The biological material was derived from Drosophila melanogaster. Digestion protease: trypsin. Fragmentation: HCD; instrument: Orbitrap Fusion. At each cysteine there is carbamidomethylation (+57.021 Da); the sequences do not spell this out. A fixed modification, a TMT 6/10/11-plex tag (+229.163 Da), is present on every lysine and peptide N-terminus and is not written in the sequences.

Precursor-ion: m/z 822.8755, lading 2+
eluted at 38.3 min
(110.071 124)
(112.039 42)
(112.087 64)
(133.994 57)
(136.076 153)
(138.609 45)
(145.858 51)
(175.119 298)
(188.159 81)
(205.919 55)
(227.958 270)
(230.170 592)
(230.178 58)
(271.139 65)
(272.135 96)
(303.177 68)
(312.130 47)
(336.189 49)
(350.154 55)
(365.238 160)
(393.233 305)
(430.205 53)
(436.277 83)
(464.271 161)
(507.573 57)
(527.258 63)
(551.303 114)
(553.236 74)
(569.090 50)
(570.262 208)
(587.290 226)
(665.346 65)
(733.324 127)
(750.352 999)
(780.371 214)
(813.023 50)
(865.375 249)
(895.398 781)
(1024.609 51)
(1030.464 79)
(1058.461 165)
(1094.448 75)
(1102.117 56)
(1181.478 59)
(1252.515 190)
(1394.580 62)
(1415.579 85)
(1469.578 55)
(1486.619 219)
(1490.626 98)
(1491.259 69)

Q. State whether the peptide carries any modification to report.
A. No modifications to list.

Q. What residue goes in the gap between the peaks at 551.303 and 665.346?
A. Taking the difference yields 114.043, in agreement with asparagine (N), residue mass 114.043.

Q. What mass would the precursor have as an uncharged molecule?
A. 1643.736 Da, found by subtracting 1.00728 from the m/z and multiplying the difference by 2.

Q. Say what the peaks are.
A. y1 at 175.119, y6 at 587.290, y7 at 750.352, y8 at 865.375, y10 at 1094.448, y11 at 1181.478, y12 at 1252.515, b1 at 393.233, b2 at 464.271, b3 at 551.303, b4 at 665.346, b5 at 780.371, b6 at 895.398, b7 at 1058.461, y2-NH3 at 272.135, y6-NH3 at 570.262, y7-NH3 at 733.324, a1 at 365.238, a2 at 436.277, a7 at 1030.464, immonium R-NH3 at 112.087, immonium Y at 136.076, tag ion at 230.170

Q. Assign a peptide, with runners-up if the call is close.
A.
- YASNDDYPGGSNR	99%

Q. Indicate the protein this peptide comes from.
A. Piezo-type mechanosensitive ion channel component (Piezo, M9MSG8), residues 1104 to 1116.